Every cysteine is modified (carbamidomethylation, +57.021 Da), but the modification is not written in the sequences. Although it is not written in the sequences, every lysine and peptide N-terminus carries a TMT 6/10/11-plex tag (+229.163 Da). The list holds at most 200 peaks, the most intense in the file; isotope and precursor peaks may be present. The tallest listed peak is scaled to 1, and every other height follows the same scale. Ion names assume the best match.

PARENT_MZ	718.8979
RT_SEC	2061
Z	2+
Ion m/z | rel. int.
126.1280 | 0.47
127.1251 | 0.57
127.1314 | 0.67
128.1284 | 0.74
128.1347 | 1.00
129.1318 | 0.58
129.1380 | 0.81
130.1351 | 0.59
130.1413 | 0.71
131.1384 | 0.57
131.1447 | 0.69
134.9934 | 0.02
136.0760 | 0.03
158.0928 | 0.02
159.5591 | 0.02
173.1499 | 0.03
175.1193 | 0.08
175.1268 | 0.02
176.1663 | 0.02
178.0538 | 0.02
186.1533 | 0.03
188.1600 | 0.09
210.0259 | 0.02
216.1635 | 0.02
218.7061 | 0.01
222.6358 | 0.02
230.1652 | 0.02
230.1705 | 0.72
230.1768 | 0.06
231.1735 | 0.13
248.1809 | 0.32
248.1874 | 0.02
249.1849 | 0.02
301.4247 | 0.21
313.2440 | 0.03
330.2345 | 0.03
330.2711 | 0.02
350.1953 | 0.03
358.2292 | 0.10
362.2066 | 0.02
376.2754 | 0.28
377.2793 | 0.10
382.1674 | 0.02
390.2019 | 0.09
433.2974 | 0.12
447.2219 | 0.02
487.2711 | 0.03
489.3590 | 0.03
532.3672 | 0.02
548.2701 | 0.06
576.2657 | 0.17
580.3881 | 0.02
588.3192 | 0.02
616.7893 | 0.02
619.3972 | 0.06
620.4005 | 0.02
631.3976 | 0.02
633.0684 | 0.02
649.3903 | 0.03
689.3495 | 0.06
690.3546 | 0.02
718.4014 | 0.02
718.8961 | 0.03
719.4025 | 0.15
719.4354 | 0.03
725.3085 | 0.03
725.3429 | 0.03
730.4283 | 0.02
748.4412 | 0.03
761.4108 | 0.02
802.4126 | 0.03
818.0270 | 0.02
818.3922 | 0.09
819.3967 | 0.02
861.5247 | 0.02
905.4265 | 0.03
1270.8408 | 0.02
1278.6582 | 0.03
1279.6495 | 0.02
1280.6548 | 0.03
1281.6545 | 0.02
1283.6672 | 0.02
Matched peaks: 128.1347 tag reporter, 129.1380 tag reporter, 128.1284 tag reporter, 230.1705 cleaved tag, 130.1413 tag reporter, 131.1447 tag reporter, 127.1314 tag reporter, 130.1351 tag reporter, 129.1318 tag reporter, 127.1251 tag reporter, 131.1384 tag reporter, 126.1280 tag reporter, 376.2754 y1, 576.2657 b3, 231.1735 cleaved tag M+1, 433.2974 y2, 377.2793 y1 M+1, 818.3922 b5, 390.2019 b1, 548.2701 a3, 689.3495 b4, 619.3972 y4, 905.4265 b6, 748.4412 y5, 718.8961 precursor 2+, 487.2711 y7-NH3 2+, 362.2066 a1, 690.3546 b4 M+1, 447.2219 b2, 620.4005 y4 M+1, 532.3672 y3, 861.5247 y6, 819.3967 b5 M+1, 730.4283 y5-H2O
Peptide candidates:
#1 CGEIESVGK - very high
Chemical formula: C55[13C]8H107N13[15N]2O20S | Error: +4.6 ppm | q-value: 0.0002 | Protein's organism: Mus musculus | Neutral mass: 1435.781 Da | Order taken from the database: none

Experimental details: The analysed material came from Mus musculus. Recorded for this sample: run type: fraction series; material: hippocampus; time: 12 months of age; extract: RIPA-insoluble fraction (8 M urea, 2% SDS); tmt mix: wild type and N40K transgenic; fraction: 33. Protein cleavage by trypsin. Acquisition details: instrument Q Exactive HF, fragmentation HCD.